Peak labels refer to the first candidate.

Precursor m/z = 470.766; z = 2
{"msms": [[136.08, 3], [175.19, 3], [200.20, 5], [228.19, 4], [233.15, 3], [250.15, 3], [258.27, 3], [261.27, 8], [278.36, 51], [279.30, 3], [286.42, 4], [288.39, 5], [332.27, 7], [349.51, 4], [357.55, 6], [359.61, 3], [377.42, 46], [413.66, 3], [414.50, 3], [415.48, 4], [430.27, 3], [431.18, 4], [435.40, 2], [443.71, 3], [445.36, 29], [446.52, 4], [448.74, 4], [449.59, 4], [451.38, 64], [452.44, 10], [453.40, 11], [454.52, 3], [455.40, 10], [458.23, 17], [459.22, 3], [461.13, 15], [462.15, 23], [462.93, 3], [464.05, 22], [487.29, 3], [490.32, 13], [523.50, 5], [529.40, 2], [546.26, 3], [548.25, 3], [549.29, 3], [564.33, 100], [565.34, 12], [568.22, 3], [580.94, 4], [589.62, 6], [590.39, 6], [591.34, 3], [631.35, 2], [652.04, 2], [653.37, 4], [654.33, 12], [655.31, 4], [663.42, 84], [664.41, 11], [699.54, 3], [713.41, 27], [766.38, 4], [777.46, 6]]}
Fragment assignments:
  175.19 y1
  250.15 a2
  261.27 b2-17
  278.36 b2
  288.39 y2
  377.42 b3
  451.38 y3
  452.44 y3+i
  462.15 p-18(2+)
  490.32 b4
  564.33 y4
  565.34 y4+i
  653.37 b5
  663.42 y5
  664.41 y5+i
  766.38 b6
  777.46 y6
Candidate: YNVIYIR [firm, 99%]
PTMs: none
Molecular formula: C45H69N11O11
Calculated mass: 939.5178 Da
From protein: Large ribosomal subunit protein uL3m (BEMITA_LOCUS1005, A0A9N9ZXL1)
Position in protein: 309-315
Organism: Bemisia tabaci

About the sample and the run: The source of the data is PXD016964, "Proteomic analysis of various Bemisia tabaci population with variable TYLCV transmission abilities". In terms of species, the sample is from Bemisia tabaci. Recorded for this sample: material: whole adult insects; medium: cotton seedlings. The peptides result from digestion with trypsin. The measurements were made on LTQ Orbitrap Velos. Fragment m/z values are accurate only to about 0.5.